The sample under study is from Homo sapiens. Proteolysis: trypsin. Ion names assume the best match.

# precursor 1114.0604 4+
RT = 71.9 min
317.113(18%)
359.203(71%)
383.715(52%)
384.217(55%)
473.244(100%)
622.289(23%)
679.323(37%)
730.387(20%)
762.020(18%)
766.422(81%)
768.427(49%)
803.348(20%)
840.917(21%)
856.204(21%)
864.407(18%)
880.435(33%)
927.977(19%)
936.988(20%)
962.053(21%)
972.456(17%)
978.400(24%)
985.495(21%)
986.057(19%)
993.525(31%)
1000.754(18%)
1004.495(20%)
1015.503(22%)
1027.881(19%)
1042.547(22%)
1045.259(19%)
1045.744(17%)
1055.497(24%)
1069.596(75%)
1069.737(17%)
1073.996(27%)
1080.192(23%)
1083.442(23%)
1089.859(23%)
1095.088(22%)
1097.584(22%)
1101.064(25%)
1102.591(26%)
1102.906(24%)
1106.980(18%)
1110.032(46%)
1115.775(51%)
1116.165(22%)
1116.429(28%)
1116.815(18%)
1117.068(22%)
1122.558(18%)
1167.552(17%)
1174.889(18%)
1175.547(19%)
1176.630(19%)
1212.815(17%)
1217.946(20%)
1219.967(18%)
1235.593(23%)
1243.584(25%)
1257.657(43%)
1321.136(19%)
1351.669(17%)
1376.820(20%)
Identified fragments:
- 359.203: y3
- 473.244: y4
- 766.422: y7
- 383.715: y7++
- 1243.584: y11
- 622.289: y11++
- 864.407: y16++
- 1069.596: b9
- 1042.547: b18++
- 1055.497: y20-NH3++
- 927.977: b16-NH3++
First choice: THLYTLILNPDNSFEILVDQSVVNSGNLLNDM(ox)TPPVNPSR [60%]; else another sequence or form [40%]
Observed mass: 4452.212 Da